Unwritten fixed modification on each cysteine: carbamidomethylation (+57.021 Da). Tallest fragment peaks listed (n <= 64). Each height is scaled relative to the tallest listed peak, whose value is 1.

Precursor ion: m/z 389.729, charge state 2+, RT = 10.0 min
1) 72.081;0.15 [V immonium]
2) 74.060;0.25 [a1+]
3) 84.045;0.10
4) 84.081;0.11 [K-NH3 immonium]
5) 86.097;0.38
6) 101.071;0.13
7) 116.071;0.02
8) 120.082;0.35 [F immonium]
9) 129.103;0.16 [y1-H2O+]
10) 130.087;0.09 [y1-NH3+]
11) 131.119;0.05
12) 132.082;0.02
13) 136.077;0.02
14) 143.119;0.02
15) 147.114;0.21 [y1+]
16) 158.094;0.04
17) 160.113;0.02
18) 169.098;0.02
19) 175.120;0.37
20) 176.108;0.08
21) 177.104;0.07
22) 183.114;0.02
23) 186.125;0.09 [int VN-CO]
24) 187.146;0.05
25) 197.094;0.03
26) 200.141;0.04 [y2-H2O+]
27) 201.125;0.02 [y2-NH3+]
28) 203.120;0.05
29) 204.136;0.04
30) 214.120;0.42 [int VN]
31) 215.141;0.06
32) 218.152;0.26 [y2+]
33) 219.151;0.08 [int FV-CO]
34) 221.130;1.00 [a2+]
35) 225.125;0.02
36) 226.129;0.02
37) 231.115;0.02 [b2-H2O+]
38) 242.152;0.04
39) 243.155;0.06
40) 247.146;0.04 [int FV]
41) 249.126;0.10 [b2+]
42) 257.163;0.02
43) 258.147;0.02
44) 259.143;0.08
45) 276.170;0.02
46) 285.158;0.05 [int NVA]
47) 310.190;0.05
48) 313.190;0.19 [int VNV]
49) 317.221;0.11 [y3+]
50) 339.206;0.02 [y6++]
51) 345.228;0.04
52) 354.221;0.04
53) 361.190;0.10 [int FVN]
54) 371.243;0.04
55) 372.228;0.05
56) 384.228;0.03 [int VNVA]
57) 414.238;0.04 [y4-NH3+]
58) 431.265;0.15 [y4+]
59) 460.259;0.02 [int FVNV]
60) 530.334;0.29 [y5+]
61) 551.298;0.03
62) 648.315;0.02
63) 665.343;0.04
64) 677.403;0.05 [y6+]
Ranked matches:
1. TFVNVAK 0.90
Modified residues: none
Intensity explained: 67%
Backbone bonds with an ion: 6 of 6
Precursor neutral mass: 777.443 Da
Residues the ladder does not order: none

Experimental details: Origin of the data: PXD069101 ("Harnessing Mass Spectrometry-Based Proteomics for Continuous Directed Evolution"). The origin of the sample is Saccharomyces cerevisiae. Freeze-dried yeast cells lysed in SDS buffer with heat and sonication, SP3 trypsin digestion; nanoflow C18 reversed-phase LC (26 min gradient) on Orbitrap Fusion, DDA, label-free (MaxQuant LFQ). The sample: method: nano C18 LC, Orbitrap Fusion DDA, label-free. Protein digestion was performed with trypsin. Note that fragmentation was by HCD.